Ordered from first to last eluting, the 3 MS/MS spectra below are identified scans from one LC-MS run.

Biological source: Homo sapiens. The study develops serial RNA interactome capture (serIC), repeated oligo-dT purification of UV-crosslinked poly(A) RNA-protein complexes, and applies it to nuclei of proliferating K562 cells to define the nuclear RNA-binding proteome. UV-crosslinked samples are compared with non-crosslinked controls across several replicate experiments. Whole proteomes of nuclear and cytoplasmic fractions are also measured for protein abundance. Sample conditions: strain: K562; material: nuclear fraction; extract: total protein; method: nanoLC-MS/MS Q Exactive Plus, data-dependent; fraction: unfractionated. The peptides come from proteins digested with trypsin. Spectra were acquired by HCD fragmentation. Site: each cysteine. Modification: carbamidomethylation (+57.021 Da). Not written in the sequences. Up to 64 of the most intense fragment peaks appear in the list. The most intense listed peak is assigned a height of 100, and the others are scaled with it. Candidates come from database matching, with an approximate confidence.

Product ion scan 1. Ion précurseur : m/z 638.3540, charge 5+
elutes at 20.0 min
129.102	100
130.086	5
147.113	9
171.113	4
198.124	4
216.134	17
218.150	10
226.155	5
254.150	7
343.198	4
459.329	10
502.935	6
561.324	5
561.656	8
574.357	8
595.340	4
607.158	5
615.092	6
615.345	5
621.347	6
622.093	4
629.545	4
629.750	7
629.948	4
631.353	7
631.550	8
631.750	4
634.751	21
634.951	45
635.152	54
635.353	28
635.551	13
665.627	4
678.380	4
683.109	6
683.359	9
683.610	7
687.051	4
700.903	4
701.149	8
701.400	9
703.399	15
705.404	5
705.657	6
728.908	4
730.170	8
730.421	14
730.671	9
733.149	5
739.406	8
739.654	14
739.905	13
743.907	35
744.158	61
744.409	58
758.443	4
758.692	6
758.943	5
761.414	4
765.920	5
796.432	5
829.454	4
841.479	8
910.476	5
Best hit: SKGQESFKKQEKTPKTPKGPSSVEDIKAK
Confidence: 0.90
Labelled peaks: y1-H2O (129.102) | y1-NH3 (130.086) | y1 (147.113) | b2-H2O (198.124) | b2 (216.134) | y2 (218.150) | y6-H2O^2 (343.198) | y4 (459.329) | b13^3 (502.935) | y16^3 (561.324) | y16^3 isotope (561.656) | y5 (574.357) | precursor-H2O^5 (634.751) | precursor-NH3^5 (634.951) | precursor-NH3^5 isotope (635.152) | precursor-NH3^5 2nd isotope (635.353) | precursor-NH3^5 3rd isotope (635.551) | y13^2 (678.380) | y6 (703.399) | y14^2 (728.908) | y16^2 (841.479) | b25^3 (910.476)

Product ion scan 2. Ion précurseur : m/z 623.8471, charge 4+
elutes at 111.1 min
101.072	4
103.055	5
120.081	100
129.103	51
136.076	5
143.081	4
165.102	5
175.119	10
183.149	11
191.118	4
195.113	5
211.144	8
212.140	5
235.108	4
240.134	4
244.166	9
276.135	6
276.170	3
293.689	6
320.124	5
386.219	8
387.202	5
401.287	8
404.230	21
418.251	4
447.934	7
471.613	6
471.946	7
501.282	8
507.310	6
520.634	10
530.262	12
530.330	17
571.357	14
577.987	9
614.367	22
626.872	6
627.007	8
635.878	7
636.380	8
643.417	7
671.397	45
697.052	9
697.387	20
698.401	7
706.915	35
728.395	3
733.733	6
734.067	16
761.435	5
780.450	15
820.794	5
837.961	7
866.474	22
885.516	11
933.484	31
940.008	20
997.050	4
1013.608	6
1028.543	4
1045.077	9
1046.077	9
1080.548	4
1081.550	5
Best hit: KFQPLFGDFAAEKKNQLELLR
Confidence: 0.99
Labelled peaks: immonium Q (101.072) | immonium F (120.081) | int. AA (143.081) | y1 (175.119) | int. PL-CO (183.149) | int. PL (211.144) | int. FQ (276.135) | b2 (276.170) | int. FGD (320.124) | b3-H2O (386.219) | b3-NH3 (387.202) | y3 (401.287) | b3 (404.230) | y11^3 (447.934) | y12^3 (471.613) | y12^3 isotope (471.946) | b4 (501.282) | y8^2 (507.310) | y13^3 (520.634) | int. PLFGD (530.262) | y4 (530.330) | y9^2 (571.357) | y15^3 (577.987) | b5 (614.367) | y10-H2O^2 (626.872) | y16^3 (627.007) | y10^2 (635.878) | y10^2 isotope (636.380) | y5 (643.417) | y11^2 (671.397) | y18^3 (697.052) | y18^3 isotope (697.387) | y12-NH3^2 (698.401) | y12^2 (706.915) | b6 (761.435) | y13^2 (780.450) | y14^2 (837.961) | y15^2 (866.474) | y7 (885.516) | b8 (933.484) | y16^2 (940.008) | y8 (1013.608) | y18^2 (1045.077) | b9 (1080.548) | b9 isotope (1081.550)

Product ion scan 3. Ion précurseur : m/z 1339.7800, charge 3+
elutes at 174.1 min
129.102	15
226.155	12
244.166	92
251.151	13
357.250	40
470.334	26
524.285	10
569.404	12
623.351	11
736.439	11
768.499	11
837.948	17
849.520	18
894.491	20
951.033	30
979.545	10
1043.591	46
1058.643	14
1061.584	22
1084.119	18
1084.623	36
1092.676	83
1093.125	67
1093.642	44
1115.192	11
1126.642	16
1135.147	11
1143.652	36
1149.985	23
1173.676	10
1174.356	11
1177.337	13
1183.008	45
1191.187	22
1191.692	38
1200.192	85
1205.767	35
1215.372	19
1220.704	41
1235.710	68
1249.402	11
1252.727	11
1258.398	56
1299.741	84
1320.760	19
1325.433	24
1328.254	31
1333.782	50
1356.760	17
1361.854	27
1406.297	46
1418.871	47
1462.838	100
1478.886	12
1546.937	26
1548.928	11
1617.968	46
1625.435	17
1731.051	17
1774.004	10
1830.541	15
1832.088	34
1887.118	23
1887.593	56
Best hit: HLQLAIRNDEELNKLLGKVTIAQGGVLPNIQAVLLPK with an M+1 precursor
Confidence: 0.90
Labelled peaks: y1-H2O (129.102) | y2-H2O (226.155) | y2 (244.166) | b2 (251.151) | y3 (357.250) | y4 (470.334) | int. PNIQA (524.285) | y5 (569.404) | int. PNIQAV (623.351) | y7 (768.499) | b14^2 (837.948) | b15^2 (894.491) | b16^2 (951.033) | b17^2 (979.545) | b18^2 (1043.591) | y21^2 (1058.643) | b9 (1061.584) | b19-H2O^2 (1084.119) | b19-H2O^2 isotope (1084.623) | y10 (1092.676) | b19^2 (1093.125) | y22^2 (1115.192) | b20^2 (1143.652) | b21-H2O^2 (1191.187) | b21-H2O^2 isotope (1191.692) | b21^2 (1200.192) | y11 (1205.767) | b22^2 (1235.710) | b23^2 (1299.741) | b24^2 (1328.254) | precursor-NH3^3 (1333.782) | b25^2 (1356.760) | y13 (1361.854) | b26^2 (1406.297) | y14 (1418.871) | b27^2 (1462.838) | y15 (1546.937) | y16 (1617.968) | y17 (1731.051) | b33^2 (1774.004) | b34^2 (1830.541) | y18 (1832.088)